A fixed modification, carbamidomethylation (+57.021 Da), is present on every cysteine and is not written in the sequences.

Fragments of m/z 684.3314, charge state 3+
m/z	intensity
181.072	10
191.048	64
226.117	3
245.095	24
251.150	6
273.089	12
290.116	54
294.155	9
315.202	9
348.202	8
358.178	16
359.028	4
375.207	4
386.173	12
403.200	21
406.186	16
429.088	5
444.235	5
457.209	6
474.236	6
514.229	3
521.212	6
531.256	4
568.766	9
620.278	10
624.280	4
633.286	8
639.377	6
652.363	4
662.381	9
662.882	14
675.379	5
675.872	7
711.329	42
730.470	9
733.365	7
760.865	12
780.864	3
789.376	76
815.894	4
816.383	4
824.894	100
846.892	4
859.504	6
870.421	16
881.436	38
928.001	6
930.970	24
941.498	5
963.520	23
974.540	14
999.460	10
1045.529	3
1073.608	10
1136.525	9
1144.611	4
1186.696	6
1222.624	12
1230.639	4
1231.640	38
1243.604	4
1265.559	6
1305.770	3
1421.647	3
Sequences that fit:
  [Carbamyl]-M[Oxidation]VLAGVGVEHEHLVDCAR [99%]
Chemical formula: C85H139N27O28S2; Intensity explained: 66%; Backbone bonds with an ion: 14 of 17; From protein: Mitochondrial-processing peptidase subunit alpha (PMPCA, Q10713); Residues: 251-268; Protein's organism: Homo sapiens; Order taken from the database: G7-V8, C16-R18
Ion assignments:
191.048  b1+
226.117  b2-CH4SO+
251.150  internal HL
290.116  b2+
358.178  y6-H2O++
375.207  a3+
403.200  b3+
406.186  y3+
474.236  b4+
521.212  y4+
531.256  b5+
568.766  y9++
620.278  y5+
624.280  y10-H2O++
633.286  y10++
711.329  y12++
733.365  y6+
760.865  y13++
780.864  y14-NH3++
789.376  y14++
815.894  y15-H2O++
816.383  y15-NH3++
824.894  y15++
870.421  y7+
881.436  y16++
930.970  y17++
999.460  y8+
1136.525  y9+
1265.559  y10+
1421.647  y12+

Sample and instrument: Organism: Homo sapiens. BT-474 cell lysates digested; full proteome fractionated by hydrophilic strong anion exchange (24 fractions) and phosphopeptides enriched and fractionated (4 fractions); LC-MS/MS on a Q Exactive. Recorded for this sample: strain: BT-474; material: cultured breast cancer cells; extract: full proteome, hydrophilic strong anion exchange fractionation; fraction: 14. Digestion of the proteins employed trypsin. Note that fragmentation was by HCD.